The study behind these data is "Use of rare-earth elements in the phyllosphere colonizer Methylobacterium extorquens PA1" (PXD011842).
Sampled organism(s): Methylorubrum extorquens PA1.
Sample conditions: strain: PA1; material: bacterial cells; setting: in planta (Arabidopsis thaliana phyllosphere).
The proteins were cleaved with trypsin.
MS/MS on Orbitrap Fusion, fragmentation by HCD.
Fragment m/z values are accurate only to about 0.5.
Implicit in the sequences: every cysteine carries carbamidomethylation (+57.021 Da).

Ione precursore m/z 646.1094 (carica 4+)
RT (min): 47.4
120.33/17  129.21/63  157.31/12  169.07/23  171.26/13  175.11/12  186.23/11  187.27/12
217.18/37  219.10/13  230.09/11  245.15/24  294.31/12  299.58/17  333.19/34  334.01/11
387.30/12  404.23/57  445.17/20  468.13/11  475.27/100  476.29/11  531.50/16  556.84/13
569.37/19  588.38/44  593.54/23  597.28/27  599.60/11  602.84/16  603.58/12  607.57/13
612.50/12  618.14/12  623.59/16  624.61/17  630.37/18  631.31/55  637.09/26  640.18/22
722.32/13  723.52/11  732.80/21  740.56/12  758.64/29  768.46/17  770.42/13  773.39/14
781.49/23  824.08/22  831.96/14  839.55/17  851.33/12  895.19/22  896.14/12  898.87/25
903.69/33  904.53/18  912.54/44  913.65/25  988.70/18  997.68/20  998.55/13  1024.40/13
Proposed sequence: LMVTKPIDGKPATAANGGTIGIAAASR, 90%
Modifications: none; Formula: C111H193N33O35S; Mass error: +1.1 ppm; Cleavages seen: 8 of 26; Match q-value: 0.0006; Stretches of unproven order: L1-M2, V3-T4, K5-T19, I20-G21, A25-S26
Annotation:
175.11  y1
217.18  a2
245.15  b2
333.19  y3
404.23  y4
445.17  b4
475.27  y5
476.29  y5 M+1
588.38  y6
903.69  b19-H2O^2
912.54  b19^2
988.70  b21-H2O^2
997.68  b21^2